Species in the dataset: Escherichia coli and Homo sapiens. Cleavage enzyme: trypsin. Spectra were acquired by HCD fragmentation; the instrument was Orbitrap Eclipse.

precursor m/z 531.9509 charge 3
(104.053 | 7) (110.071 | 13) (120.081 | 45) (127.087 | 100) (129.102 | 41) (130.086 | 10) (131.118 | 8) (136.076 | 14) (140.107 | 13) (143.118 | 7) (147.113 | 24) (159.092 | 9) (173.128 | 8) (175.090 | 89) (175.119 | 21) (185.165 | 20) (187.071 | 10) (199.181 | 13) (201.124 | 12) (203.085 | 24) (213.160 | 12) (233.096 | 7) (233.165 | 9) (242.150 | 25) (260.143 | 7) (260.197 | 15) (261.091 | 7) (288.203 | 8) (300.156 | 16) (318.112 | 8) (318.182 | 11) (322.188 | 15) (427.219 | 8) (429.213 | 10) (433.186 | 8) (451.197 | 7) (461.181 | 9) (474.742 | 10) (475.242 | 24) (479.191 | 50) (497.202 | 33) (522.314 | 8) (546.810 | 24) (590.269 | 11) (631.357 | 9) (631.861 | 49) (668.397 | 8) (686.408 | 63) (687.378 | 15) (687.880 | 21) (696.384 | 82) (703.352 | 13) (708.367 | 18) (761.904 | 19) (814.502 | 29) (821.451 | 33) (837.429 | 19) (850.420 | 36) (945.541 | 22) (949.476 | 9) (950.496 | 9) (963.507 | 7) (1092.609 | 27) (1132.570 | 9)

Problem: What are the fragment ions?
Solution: 147.113 is y1 +K; 260.197 is y2 +L; 686.408 is y6; 814.502 is y7 +K; 945.541 is y8 +M; 1092.609 is y9 +F; 546.810 is y9²⁺; 631.861 is y11²⁺ +GI; 696.384 is y12²⁺ +E; 761.904 is y13²⁺ +M; 203.085 is b2 +AM; 129.102 is y1-H2O; 130.086 is y1-NH3; 668.397 is y6-H2O; 687.378 is y12-H2O²⁺; 175.090 is a2; 187.071 is int(EG); 233.096 is int(ME-CO); 260.143 is int(MK); 261.091 is int(ME); 300.156 is int(EGI); 318.112 is int(MEG); 318.182 is int(GIF); 427.219 is int(PSEL); 104.053 is imm M; 120.081 is imm F; 687.880 is y12-H2O²⁺ 13C

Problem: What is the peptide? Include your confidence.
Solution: AMEGIFMKPSELLK
Certainty: firm
Next best: none close